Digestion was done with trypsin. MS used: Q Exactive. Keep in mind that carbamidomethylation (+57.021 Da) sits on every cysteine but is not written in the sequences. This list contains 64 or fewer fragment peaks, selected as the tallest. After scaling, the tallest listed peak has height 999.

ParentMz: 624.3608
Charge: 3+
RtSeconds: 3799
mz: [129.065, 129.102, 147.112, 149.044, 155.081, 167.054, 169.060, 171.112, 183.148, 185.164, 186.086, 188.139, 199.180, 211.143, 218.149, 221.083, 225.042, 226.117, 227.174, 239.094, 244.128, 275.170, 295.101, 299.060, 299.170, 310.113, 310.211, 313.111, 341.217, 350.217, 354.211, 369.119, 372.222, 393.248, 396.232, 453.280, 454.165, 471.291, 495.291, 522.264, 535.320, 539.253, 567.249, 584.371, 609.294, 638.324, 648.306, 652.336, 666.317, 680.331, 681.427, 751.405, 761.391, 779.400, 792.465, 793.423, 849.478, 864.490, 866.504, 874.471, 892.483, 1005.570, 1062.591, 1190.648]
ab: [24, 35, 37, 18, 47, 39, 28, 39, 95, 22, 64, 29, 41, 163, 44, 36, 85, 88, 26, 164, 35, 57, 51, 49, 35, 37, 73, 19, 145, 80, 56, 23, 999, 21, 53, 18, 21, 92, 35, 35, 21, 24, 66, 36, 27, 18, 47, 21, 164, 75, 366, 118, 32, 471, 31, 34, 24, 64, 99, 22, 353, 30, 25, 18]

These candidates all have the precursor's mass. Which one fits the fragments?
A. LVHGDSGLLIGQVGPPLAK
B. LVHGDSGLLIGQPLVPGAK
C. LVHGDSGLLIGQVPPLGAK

It is B, LVHGDSGLLIGQPLVPGAK. Count of matched b and y ions: 14 for A, 18 for B and 15 for C.

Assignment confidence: 99%
What each peak is:
  147.112 y1
  218.149 y2
  275.170 y3
  372.222 y4
  471.291 y5
  584.371 y6
  681.427 y7
  341.217 y7(2+)
  866.504 y9
  350.217 b3
  522.264 b5
  609.294 b6
  666.317 b7
  779.400 b8
  892.483 b9
  1005.570 b10
  1062.591 b11
  1190.648 b12
  129.102 y1-H2O
  354.211 y4-H2O
  792.465 y8-NH3
  849.478 y9-NH3
  648.306 b7-H2O
  761.391 b8-H2O
  874.471 b9-H2O
  185.164 a2
  638.324 a7
  751.405 a8
  864.490 a9
  129.065 int(GA)
  155.081 int(PG)
  171.112 int(GL)
  183.148 int(PL-CO)
  186.086 int(GQ)
  199.180 int(LL-CO)
  211.143 int(PL)
  226.117 int(QP)
  227.174 int(LL)
  299.170 int(IGQ)
  310.113 int(HGD)
  310.211 int(PLV)
  535.320 int(PLVPGA)